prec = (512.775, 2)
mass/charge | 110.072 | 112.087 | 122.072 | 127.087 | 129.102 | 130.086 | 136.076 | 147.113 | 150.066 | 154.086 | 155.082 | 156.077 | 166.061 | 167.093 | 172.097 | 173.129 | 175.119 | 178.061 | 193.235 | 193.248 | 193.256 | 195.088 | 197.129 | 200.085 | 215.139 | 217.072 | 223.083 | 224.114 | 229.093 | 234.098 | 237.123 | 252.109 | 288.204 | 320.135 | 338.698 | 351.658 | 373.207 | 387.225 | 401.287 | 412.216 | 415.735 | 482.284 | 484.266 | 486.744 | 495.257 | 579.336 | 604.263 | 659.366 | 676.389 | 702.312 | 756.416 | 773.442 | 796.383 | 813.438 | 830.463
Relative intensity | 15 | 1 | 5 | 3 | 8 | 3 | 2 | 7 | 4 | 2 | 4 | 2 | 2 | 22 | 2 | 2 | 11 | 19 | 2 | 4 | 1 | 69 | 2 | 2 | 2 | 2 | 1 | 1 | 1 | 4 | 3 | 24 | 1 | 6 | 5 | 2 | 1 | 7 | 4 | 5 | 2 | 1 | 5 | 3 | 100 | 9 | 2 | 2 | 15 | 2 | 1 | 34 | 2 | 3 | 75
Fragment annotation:
175.12	y1
288.20	y2
482.28	y4
579.34	y5
676.39	y6
338.70	y6²⁺
773.44	y7
387.23	y7²⁺
830.46	y8
415.74	y8²⁺
484.27	y9²⁺
195.09	b2
252.11	b3
659.37	y6-NH3
756.42	y7-NH3
813.44	y8-NH3
234.10	b3-H2O
167.09	a2
224.11	a3
127.09	int(GP-CO)
155.08	int(GP)
110.07	immonium H
112.09	immonium R-NH3
Call: GHGPPPGHLR (prob. 99%)
Chemical formula: C45H69N17O11; Calculated monoisotopic mass: 1023.5362 Da; Species: Homo sapiens; Precursor neutral mass: 1023.535 Da

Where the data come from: Species sampled: Homo sapiens. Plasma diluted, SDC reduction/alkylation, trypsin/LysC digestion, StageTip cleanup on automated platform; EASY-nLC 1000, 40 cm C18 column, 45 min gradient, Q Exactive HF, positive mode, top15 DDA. Fragmentation by HCD.